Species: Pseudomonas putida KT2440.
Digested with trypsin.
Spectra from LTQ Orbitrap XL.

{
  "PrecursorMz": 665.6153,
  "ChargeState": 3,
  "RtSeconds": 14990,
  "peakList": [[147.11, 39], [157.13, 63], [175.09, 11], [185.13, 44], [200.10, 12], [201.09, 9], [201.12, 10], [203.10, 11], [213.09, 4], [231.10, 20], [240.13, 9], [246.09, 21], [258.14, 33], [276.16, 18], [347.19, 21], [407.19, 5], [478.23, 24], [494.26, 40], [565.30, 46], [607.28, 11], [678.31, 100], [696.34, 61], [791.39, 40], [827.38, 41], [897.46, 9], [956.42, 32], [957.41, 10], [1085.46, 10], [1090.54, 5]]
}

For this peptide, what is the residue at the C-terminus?
Lysine, symbol K.

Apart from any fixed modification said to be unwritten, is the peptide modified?
Nope.

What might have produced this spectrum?
MNFEMGVTEEMMAFAEK
Match confidence: 99%

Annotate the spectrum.
147.11 y1, 201.09 internal AE, 201.12 internal VT, 203.10 internal TE-CO, 213.09 internal TE-H2O, 231.10 internal TE, 246.09 b2, 258.14 y2-H2O, 276.16 y2, 347.19 y3, 494.26 y4, 565.30 y5, 696.34 y6, 827.38 y7, 956.42 y8, 1085.46 y9